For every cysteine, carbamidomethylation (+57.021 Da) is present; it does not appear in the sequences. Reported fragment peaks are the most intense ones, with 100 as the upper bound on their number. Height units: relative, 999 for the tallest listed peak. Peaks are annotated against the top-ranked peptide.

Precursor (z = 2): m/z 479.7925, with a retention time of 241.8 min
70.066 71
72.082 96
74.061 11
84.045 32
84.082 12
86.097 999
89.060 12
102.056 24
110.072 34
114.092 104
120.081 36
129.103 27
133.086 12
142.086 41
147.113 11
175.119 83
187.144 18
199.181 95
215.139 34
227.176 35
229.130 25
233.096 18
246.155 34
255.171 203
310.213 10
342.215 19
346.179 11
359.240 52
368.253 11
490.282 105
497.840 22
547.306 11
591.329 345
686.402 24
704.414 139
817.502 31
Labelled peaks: y1 +R at 175.119, y2 +A at 246.155, y3 +I at 359.240, y4 +M at 490.282, y5 +T at 591.329, y6 +L at 704.414, y7 +L at 817.502, b1 +[+42.0106]-V at 142.086, b2 +L at 255.171, b3 +L at 368.253, y2-NH3 at 229.130, y3-NH3 at 342.215, y6-H2O at 686.402, a1 at 114.092, a2 at 227.176, int. LT-CO at 187.144, int. LT at 215.139, int. TM at 233.096, int. LTM at 346.179, imm. V at 72.082, imm. T at 74.061, imm. L/I at 86.097
Candidate: [+42.0106]-VLLTMIAR
Probability correct: 0.99
Mods: acetylation on the N-terminus
Formula: C43H79N11O11S
Monoisotopic mass: 957.5681 Da
Cleavages seen: 7 of 7
Species: Homo sapiens
Order not fixed by the main ion series: none

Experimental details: Source species: Homo sapiens. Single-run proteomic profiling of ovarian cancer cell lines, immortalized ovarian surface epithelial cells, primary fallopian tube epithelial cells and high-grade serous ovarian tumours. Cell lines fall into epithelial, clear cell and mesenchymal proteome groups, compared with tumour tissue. The proteins had been digested by trypsin. Ions fragmented via HCD.